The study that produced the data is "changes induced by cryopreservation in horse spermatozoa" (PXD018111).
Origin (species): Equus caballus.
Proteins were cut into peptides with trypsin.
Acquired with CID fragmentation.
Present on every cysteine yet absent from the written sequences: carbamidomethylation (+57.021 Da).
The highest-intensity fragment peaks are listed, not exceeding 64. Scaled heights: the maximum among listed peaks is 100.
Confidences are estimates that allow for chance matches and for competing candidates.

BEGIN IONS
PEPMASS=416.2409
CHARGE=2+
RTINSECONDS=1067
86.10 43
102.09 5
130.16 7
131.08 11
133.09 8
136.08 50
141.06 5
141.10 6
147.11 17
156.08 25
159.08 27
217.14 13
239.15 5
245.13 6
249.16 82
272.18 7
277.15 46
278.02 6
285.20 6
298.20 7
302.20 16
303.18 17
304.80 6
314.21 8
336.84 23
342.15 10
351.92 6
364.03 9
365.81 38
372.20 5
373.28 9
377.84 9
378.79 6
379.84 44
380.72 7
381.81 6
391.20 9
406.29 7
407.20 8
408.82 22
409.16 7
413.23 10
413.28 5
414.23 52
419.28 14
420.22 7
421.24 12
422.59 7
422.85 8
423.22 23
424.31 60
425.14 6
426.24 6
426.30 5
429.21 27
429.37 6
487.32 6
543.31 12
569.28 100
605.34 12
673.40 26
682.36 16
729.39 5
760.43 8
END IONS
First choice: ASWNLLK
Conf.: 95%
Formula: C39H62N10O10 | Calculated monoisotopic mass: 830.4650 Da | Mass error: +2.7 ppm | Explained intensity: 15% | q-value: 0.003 | Protein: Izumo sperm-oocyte fusion 1 (IZUMO1, A0A3Q2KUM8) | Residues: 86-92 | Organism: Equus caballus | Observed mass: 830.467 Da | Stretches of unproven order: none
Interpreted peaks: 86.10 -> immonium L/I; 131.08 -> a(2); 141.06 -> b(2)-H2O; 147.11 -> y(1); 159.08 -> b(2); 372.20 -> y(6)-NH3(2+); 373.28 -> y(3); 380.72 -> y(6)(2+); 487.32 -> y(4); 673.40 -> y(5); 760.43 -> y(6)